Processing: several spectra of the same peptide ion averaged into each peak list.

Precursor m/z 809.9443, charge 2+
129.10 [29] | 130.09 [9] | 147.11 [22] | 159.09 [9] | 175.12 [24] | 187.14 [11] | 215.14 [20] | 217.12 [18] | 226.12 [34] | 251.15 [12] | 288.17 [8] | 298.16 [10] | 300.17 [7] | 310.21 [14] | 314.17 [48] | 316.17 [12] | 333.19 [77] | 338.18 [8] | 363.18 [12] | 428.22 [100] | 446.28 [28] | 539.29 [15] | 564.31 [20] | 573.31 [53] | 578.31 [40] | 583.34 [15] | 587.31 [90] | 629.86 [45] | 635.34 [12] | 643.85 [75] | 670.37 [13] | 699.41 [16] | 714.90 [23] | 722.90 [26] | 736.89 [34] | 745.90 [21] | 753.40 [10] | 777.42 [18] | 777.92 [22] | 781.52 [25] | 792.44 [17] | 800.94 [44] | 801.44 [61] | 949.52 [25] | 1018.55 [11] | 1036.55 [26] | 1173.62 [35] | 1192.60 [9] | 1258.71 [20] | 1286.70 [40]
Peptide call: ITLVDRNHSHLWK
Reliability: very strong
Formula: C73H115N23O19
Monoisotopic mass: 1617.8740 Da
Matched intensity: 61%
Source protein: Type II NADH:quinone oxidoreductase (ndh, P00393)
Residues: 36-48
Taxon: Escherichia coli
Marked peaks:
129.10 [29] [y1-H2O] | 130.09 [9] [y1-NH3] | 147.11 [22] [y1] | 159.09 [9] [immonium W] | 175.12 [24] [n/a] | 187.14 [11] [a2] | 215.14 [20] [b2] | 217.12 [18] [n/a] | 226.12 [34] [n/a] | 251.15 [12] [internal HL] | 288.17 [8] [n/a] | 298.16 [10] [n/a] | 300.17 [7] [internal LW] | 310.21 [14] [b3-H2O] | 314.17 [48] [n/a] | 316.17 [12] [y2-NH3] | 333.19 [77] [y2] | 338.18 [8] [internal SHL] | 363.18 [12] [n/a] | 428.22 [100] [n/a] | 446.28 [28] [y3] | 539.29 [15] [y8^2] | 564.31 [20] [n/a] | 573.31 [53] [n/a] | 578.31 [40] [b10-H2O^2] | 583.34 [15] [y4] | 587.31 [90] [b10^2] | 629.86 [45] [n/a] | 635.34 [12] [b11-NH3^2] | 643.85 [75] [b11^2] | 670.37 [13] [y5] | 699.41 [16] [n/a] | 714.90 [23] [n/a] | 722.90 [26] [n/a] | 736.89 [34] [b12^2] | 745.90 [21] [n/a] | 753.40 [10] [y12^2] | 777.42 [18] [n/a] | 777.92 [22] [n/a] | 781.52 [25] [n/a] | 792.44 [17] [n/a] | 800.94 [44] [precursor-H2O^2] | 801.44 [61] [precursor-NH3^2] | 949.52 [25] [b8] | 1018.55 [11] [b9-H2O] | 1036.55 [26] [b9] | 1173.62 [35] [b10] | 1192.60 [9] [y9] | 1258.71 [20] [a11] | 1286.70 [40] [b11]

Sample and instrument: The sample material stems from Escherichia coli. The technique used to fragment the peptides was HCD.